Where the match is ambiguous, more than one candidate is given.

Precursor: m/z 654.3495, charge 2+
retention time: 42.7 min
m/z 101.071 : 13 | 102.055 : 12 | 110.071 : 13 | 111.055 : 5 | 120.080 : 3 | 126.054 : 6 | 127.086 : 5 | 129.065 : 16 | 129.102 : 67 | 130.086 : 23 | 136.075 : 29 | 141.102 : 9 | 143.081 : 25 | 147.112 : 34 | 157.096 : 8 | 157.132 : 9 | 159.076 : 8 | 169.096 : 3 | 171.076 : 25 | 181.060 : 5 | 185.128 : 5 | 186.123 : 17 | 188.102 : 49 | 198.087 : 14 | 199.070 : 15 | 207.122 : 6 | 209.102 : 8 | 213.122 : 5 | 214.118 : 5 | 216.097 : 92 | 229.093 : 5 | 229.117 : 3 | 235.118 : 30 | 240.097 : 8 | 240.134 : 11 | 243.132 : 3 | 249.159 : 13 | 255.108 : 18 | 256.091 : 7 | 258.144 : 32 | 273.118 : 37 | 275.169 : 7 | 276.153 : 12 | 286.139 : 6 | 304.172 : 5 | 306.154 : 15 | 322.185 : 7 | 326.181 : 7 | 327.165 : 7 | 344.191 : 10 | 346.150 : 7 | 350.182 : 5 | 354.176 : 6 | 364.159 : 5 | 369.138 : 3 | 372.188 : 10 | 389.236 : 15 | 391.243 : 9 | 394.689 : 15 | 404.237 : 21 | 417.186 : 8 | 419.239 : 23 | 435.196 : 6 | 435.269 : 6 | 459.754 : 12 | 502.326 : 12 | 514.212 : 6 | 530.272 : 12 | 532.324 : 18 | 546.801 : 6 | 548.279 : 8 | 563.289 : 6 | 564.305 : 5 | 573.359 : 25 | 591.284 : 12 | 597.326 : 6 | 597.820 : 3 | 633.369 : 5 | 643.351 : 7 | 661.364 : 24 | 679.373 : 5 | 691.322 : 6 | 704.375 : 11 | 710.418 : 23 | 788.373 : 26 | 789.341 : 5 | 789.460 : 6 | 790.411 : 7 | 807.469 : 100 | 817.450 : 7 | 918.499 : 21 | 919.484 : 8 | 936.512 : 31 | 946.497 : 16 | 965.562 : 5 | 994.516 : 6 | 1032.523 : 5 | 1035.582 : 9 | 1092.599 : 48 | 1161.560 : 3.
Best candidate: NTGVEPHAILEK (secure, 99%)
Mods: none
Elemental formula: C57H94N16O19
Calculated monoisotopic mass: 1306.6881 Da
Share of listed intensity explained: 72%
Cleavages seen: 11 of 11
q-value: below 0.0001
Source protein: Heat shock protein 60 (MEDL_10529, A0A8S3QF81)
Organism: Mytilus edulis
Annotation:
  147.11 y1
  276.15 y2
  389.24 y3
  502.33 y4
  573.36 y5
  710.42 y6
  807.47 y7
  404.24 y7(2+)
  936.51 y8
  1035.58 y9
  1092.60 y10
  546.80 y10(2+)
  597.33 y11(2+)
  216.10 b2
  273.12 b3
  372.19 b4
  129.10 y1-18
  130.09 y1-17
  258.14 y2-18
  789.46 y7-18
  918.50 y8-18
  919.48 y8-17
  459.75 y8-18(2+)
  198.09 b2-18
  199.07 b2-17
  255.11 b3-18
  256.09 b3-17
  354.18 b4-18
  788.37 b8-18
  789.34 b8-17
  394.69 b8-18(2+)
  188.10 a2
  344.19 a4
  157.10 internal-GV
  157.13 internal-AI-28
  159.08 internal-TG
  185.13 internal-AI
  207.12 internal-PH-28
  209.10 internal-HA
  229.12 internal-VE
  235.12 internal-PH
  243.13 internal-LE
  286.14 internal-GVE
  306.15 internal-PHA
  322.19 internal-HAI
  346.15 internal-EPH-18
  364.16 internal-EPH
  419.24 internal-PHAI
  435.20 internal-EPHA
  435.27 internal-HAIL
  532.32 internal-PHAIL
  661.36 internal-PHAILE
  102.06 imm(E)
  110.07 imm(H)

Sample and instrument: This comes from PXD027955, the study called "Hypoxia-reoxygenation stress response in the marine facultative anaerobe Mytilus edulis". This one is from Mytilus edulis. Recorded for this sample: material: digestive gland mitochondria; extract: phosphoprotein enrichment; treatment: normoxic control. Protease: trypsin. Acquired on Q Exactive.